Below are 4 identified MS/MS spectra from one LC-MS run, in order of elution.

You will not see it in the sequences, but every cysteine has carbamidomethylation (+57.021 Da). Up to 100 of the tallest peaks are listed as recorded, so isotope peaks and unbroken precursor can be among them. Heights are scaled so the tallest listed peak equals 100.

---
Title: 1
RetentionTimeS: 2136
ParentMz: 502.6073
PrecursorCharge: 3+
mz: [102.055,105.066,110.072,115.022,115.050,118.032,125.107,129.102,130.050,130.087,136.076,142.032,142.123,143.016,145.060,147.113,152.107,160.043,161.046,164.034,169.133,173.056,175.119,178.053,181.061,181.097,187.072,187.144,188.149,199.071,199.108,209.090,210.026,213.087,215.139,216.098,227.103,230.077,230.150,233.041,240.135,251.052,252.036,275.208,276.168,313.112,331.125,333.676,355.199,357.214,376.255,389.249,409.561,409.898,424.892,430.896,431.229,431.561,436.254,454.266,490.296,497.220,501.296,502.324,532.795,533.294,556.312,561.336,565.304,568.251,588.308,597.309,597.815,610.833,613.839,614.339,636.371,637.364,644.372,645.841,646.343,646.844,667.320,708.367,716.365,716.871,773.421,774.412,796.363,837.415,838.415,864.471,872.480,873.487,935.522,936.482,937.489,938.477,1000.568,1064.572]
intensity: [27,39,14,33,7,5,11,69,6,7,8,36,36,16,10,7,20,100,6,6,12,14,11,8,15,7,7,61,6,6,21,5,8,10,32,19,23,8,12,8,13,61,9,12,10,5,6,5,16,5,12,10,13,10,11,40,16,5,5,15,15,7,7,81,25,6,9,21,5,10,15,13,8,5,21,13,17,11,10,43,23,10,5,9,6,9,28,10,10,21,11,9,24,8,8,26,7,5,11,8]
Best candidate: LTPEKVEM(+15.99)ATLTR isolated at M+1 [0.99]
PTMs: oxidation on M8
Backbone bonds with an ion: 11 of 12
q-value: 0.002
Neutral mass: 1504.800 Da (M+1 peak)
Order not fixed by the main ion series: L1-T2
Annotated peaks: E immonium (102.055), y1 (175.119), a2 (187.144), a2 13C (188.149), b2 (215.139), y2 (276.168), int. PEK (355.199), int. EKV (357.214), y3 (389.249), y11^3 (430.896), y11^3 13C (431.229), y11^3 13C2 (431.561), int. PEKV (454.266), y4 (490.296), y9^2 (532.795), y9^2 13C (533.294), y5 (561.336), y10-18^2 (588.308), y10^2 (597.309), y10^2 13C (597.815), y11-64^2 (613.839), y11-64^2 13C (614.339), y6-64 (644.372), y11^2 (645.841), y11^2 13C (646.343), y11^2 13C2 (646.844), y6 (708.367), y7 (837.415), y7 13C (838.415), y8-64 (872.480), y8-64 13C (873.487), y8 (936.482), y8 13C (937.489), y9 (1064.572)

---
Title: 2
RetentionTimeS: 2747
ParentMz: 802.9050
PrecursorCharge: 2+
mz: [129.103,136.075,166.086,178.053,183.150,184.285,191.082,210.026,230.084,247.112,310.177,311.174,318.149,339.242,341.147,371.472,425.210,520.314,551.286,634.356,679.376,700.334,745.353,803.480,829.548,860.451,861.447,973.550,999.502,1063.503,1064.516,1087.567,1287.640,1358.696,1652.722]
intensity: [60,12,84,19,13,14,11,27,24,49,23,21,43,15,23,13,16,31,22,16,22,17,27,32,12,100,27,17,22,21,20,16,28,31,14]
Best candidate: VM(+15.99)AAENIPENPLKY [0.99]
PTMs: oxidation on M2
Backbone bonds with an ion: 7 of 13
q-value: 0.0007
Neutral mass: 1603.795 Da
Specificity: one end was not made by the enzyme
Order not fixed by the main ion series: V1-M2, A4-E5, N6-I7, P8-E9, P11-L12, K13-Y14
Annotated peaks: Y immonium (136.075), b2 (247.112), y2 (310.177), b3 (318.149), int. PLK (339.242), int. PEN (341.147), y4 (520.314), int. PENPL (551.286), y5 (634.356), int. PENPLK (679.376), b7 (745.353), y7 (860.451), y9 (1087.567), y12 (1358.696)

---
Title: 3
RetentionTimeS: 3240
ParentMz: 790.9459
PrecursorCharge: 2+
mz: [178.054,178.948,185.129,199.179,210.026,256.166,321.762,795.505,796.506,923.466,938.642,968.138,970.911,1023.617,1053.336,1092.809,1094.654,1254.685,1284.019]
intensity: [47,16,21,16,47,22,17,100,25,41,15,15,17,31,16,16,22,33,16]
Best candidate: LAAACADIPVTLRPL [0.90]
PTMs: only the fixed ones
Backbone bonds with an ion: 6 of 14
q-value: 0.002
Neutral mass: 1579.877 Da
Specificity: one end was not made by the enzyme
Order not fixed by the main ion series: L1-A2, D7-I8, P9-L15
Annotated peaks: b2 (185.129), b3 (256.166), y7 (795.505), y7 13C (796.506), y9 (1023.617), y10 (1094.654), y11 (1254.685)

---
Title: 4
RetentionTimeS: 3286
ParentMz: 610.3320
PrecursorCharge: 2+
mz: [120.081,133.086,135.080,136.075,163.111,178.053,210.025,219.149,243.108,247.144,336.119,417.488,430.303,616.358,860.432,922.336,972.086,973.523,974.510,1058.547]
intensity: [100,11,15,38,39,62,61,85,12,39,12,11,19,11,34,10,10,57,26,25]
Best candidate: FVLDEADGLLK [0.90]
PTMs: none
Backbone bonds with an ion: 4 of 10
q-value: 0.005
Neutral mass: 1218.649 Da
Specificity: one end was not made by the enzyme
Order not fixed by the main ion series: F1-V2, D4-E5, A6-D7, G8-K11
Annotated peaks: F immonium (120.081), a2 (219.149), b2 (247.144), y4 (430.303), y6 (616.358), y8 (860.432), y9 (973.523)

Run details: The protease used was trypsin. Which instrument and fragmentation? Q Exactive and HCD.